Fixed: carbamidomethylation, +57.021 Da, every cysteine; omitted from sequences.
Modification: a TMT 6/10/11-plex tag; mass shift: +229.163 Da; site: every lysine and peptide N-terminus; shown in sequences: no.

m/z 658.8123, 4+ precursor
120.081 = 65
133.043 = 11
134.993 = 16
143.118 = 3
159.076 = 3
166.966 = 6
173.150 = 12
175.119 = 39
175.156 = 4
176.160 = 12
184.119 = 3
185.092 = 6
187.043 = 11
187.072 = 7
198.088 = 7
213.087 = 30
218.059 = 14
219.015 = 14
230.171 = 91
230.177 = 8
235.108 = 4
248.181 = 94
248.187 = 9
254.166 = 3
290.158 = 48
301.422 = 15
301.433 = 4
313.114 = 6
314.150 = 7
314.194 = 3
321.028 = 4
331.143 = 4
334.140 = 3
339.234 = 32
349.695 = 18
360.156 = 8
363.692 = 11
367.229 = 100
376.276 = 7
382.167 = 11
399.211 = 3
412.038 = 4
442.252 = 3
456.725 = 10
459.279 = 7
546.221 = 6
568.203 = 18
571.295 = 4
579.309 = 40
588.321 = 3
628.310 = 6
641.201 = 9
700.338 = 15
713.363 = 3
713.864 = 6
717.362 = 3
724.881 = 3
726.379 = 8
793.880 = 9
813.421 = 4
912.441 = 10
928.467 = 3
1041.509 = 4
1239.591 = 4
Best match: HPDFADACGLM[+15.9949]NNNIEEQRR (prob. 0.90)
Modified residues: oxidation on M11 | Formula: C105[13C]4H171N34[15N]O37S2 | Precursor mass error: +3.0 ppm | Source protein: Dynamin-1-like protein (Dnm1l, Q8K1M6) | Position in protein: 498-517 | Order taken from the database: P2-D3, A7-I15, Q18-R19
Peaks accounted for:
mz,ion
120.081,immonium F
133.043,immonium C(cam)
159.076,int AD-CO
175.119,y1
184.119,b1^2
185.092,int PD-CO
187.072,int AD
213.087,int PD
218.059,int CG
230.171,intact tag
290.158,b3^2
314.194,y2-NH3
331.143,int CGL
334.140,int DFA
339.234,a1
360.156,int PDF
363.692,b4^2
367.229,b1
399.211,b5^2
442.252,y3-NH3
456.725,b6^2
459.279,y3
546.221,int PDFAD
571.295,y4-NH3
579.309,b3
588.321,y4
700.338,y5-NH3
717.362,y5
726.379,b4
813.421,y6-NH3
912.441,b6
1041.509,y8-NH3

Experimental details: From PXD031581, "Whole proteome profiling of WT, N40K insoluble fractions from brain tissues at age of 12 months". The sample derives from Mus musculus. Conditions of this sample: run type: fraction series; material: hippocampus; time: 12 months of age; extract: RIPA-insoluble fraction (8 M urea, 2% SDS); tmt mix: wild type and N40K transgenic; fraction: 36. The protease here was trypsin. The mass spectrometer used was Q Exactive HF, with HCD as the fragmentation method.